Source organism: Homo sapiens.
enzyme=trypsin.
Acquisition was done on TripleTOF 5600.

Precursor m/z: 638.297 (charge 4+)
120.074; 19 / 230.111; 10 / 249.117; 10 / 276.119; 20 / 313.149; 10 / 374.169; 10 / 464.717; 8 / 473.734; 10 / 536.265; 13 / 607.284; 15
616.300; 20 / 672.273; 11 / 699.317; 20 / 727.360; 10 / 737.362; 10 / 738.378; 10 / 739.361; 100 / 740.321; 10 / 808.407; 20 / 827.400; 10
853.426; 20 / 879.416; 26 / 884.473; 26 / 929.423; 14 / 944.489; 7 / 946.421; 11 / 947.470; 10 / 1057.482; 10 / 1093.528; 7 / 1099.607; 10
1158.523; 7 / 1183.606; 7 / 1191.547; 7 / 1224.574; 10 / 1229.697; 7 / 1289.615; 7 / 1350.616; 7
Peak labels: {"y6+": 739.361, "b3+ +FPE": 374.169, "b5+ +EL": 616.300, "b9+": 1093.528, "b10+ +M": 1224.574, "b7-H2O+": 827.400, "b8-NH3+": 929.423}
Call: FPEELTQTFMSC[+57.0215]NLITGMFQR, 0.90
PTMs: carbamidomethylation on C12; Molecular formula: C112H172N28O34S3; Backbone bonds with an ion: 5 of 20; Protein match: Elongation factor 1-gamma (EEF1G, P26641); Position in protein: 328-348